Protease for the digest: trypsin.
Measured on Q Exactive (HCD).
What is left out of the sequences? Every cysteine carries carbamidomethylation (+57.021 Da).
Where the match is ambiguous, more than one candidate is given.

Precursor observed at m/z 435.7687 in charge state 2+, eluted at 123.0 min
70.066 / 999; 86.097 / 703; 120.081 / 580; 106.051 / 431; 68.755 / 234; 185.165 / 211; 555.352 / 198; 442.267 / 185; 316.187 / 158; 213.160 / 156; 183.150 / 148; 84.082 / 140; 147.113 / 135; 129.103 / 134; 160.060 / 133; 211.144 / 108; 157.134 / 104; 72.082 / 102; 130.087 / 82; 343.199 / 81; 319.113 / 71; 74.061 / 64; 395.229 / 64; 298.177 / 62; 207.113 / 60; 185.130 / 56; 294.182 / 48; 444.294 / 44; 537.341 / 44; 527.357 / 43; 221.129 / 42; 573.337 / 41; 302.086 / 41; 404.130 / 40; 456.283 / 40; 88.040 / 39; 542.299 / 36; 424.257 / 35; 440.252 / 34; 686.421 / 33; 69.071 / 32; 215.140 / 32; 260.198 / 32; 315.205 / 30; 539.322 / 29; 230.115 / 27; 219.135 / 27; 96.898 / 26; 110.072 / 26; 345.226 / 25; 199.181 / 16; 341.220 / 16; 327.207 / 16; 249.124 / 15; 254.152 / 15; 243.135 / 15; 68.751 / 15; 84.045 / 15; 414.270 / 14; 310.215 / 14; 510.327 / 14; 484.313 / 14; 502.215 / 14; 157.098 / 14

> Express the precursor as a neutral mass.
Subtract 1.00728 from the m/z and multiply the result by 2: 869.523 Da.

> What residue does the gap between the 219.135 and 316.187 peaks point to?
Measured gap 97.052 versus residue mass 97.053: a match to proline (P).

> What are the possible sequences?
{"LVITGAPIS": "98%"}

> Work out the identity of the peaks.
m/z 70.066: Imm-P
m/z 86.097: Imm-L/I
m/z 106.051: y1
m/z 185.165: a2
m/z 555.352: b6
m/z 316.187: y3
m/z 213.160: b2
m/z 183.150: PI-CO internal
m/z 211.144: PI internal
m/z 72.082: Imm-V
m/z 343.199: ITGA internal
m/z 74.061: Imm-T
m/z 298.177: y3-H2O
m/z 537.341: b6-H2O
m/z 527.357: a6
m/z 88.040: y1-H2O
m/z 215.140: IT internal
m/z 230.115: TGA internal
m/z 219.135: y2
m/z 484.313: b5

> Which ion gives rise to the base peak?
m/z 70.066 is assigned as Imm-P, that is, the immonium ion of proline.